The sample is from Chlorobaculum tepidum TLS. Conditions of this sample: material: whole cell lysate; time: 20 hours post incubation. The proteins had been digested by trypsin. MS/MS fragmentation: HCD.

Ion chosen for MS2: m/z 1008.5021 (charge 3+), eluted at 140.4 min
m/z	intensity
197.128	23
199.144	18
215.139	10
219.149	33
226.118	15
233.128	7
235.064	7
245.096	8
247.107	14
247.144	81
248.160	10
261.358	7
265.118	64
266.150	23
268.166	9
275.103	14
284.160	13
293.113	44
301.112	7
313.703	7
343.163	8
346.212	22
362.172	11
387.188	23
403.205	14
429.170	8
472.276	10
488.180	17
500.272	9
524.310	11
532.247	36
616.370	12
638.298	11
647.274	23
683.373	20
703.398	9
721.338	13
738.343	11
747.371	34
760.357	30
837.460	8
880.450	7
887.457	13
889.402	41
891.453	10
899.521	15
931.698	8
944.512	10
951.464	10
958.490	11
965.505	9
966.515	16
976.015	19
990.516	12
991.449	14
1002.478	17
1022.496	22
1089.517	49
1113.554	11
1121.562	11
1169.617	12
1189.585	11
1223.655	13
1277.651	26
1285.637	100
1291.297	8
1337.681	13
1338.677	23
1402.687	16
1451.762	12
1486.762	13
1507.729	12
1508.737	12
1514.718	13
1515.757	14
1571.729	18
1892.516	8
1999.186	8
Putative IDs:
  EYIPAVNAGIQEAM[Oxidation]KDGVVAGFPM[Oxidation]QDIK: 90%
Elemental formula: C133H211N33O43S2; Mass error: +2.1 ppm; Explained intensity: 29%; Cleavages seen: 7 of 27; Neutral mass: 3022.484 Da
Fragment assignments: a2+ (265.12) | internal-PAV (268.17) | b2-H2O+ (275.10) | b2+ (293.11) | internal-PM[Oxidation]QD (488.18) | y6-CH4SO+ (683.37) | y6+ (747.37) | y8-CH4SO+ (887.46) | y8+ (951.46) | y9+ (1022.50) | y10+ (1121.56) | y12+ (1277.65) | b12+ (1285.64) | b13-H2O+ (1338.68)
Probably mixed in: VVENGQVTDKVVM[Oxidation]LSAEDEENKITVPVSIELDENNR (4+, m/z 1008.00): b2+ (199.14) | y3+ (403.21) | y4+ (532.25) | y5+ (647.27) | y6+ (760.36) | y7+ (889.40) | y8+ (1002.48) | y9+ (1089.52) | b11+ (1169.62)